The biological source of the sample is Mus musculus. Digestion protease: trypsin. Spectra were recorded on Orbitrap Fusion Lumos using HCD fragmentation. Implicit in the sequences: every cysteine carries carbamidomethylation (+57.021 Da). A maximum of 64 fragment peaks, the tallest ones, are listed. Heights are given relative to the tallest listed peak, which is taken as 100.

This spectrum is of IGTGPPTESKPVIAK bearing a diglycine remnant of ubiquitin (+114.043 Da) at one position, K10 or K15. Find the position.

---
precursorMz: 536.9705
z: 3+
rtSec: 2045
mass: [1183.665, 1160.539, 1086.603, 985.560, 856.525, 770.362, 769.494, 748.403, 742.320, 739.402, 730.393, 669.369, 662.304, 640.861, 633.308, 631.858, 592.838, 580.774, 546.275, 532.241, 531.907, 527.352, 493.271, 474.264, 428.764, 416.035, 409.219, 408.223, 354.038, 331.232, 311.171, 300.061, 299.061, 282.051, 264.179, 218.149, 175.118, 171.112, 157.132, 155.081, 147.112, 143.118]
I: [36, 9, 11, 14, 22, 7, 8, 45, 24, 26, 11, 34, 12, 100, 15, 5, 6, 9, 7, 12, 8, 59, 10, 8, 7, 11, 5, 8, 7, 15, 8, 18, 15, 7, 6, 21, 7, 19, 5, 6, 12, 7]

K10 accounts for y2 at 218.149, y3 at 331.232 and y5 at 527.352, which K15 cannot do. The site is K10: IGTGPPTESK(+114.04)PVIAK.

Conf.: 0.99
Fragment ions: 147.112 y1 | 218.149 y2 | 331.232 y3 | 527.352 y5 | 264.179 y5++ | 769.494 y6 | 856.525 y7 | 428.764 y7++ | 985.560 y8 | 1086.603 y9 | 1183.665 y10 | 640.861 y11++ | 669.369 y12++ | 748.403 y14++ | 171.112 b2 | 631.858 y11-H2O++ | 739.402 y14-H2O++ | 311.171 b4-H2O | 408.223 b5-H2O | 143.118 a2 | 155.081 internal GP